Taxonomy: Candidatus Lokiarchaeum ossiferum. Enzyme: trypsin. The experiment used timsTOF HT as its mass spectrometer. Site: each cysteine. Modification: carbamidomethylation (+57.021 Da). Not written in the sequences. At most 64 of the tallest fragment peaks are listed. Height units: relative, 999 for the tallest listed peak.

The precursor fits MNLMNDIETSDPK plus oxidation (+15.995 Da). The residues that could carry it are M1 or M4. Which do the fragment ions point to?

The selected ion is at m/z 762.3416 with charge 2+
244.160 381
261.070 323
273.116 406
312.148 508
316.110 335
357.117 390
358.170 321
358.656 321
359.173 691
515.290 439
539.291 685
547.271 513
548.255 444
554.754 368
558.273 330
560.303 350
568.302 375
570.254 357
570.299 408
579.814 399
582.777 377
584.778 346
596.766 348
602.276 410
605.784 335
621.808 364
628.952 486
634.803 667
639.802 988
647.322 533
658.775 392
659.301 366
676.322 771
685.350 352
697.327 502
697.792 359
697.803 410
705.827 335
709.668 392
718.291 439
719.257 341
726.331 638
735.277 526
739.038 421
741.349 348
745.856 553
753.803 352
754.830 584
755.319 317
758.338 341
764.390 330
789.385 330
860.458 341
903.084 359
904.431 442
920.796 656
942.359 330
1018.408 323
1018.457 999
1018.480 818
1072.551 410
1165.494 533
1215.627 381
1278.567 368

The peptide is MNLM[+15.9949]NDIETSDPK; the site is M4. The modification must be on M4, not on M1, to fit b3 at 359.173, y11++ at 639.802 and y11 at 1278.567.

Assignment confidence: 99%
Annotation: y5 547.27, y6 676.32, y7 789.39, y8 904.43, y9 1018.46, y11 1278.57, y11++ 639.80, b3 359.17, b6 735.28, b10 1165.49, y6-NH3 659.30